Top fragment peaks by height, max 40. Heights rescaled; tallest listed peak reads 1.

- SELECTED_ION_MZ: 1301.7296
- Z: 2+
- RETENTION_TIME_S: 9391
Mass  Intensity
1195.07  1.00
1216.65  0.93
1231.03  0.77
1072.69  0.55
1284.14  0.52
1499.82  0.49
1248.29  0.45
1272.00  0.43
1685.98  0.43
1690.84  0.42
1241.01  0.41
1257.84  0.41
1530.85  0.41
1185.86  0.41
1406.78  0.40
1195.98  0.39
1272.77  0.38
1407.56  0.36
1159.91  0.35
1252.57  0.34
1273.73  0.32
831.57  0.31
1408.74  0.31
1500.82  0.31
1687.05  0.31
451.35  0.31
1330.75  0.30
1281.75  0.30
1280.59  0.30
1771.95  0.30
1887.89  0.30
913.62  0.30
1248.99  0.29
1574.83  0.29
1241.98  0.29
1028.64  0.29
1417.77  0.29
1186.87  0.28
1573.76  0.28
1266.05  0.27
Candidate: (tmtpro)-QANWLSVSNIIQLGGTIIGSAR
Probability: 0.60
Neutral mass: 2601.445 Da
Peaks accounted for: y9 (831.57) | y11 (1072.69) | y12 (1185.86) | y12 isotope (1186.87) | b10 (1417.77) | y15 (1499.82) | y15 isotope (1500.82) | b11 (1530.85) | y17 (1685.98) | y17 isotope (1687.05) | b13 (1771.95)

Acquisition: Sampled organism(s): Homo sapiens. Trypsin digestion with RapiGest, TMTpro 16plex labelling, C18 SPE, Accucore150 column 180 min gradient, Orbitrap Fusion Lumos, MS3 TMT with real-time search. Sample conditions: strain: HEK293T; material: cultured cells; extract: AHA-labelled newly synthesized proteins, streptavidin enrichment. The peptides come from proteins digested with trypsin. Acquisition: CID on Orbitrap Fusion Lumos. Fragments were measured at unit resolution, so match them within 0.5 m/z.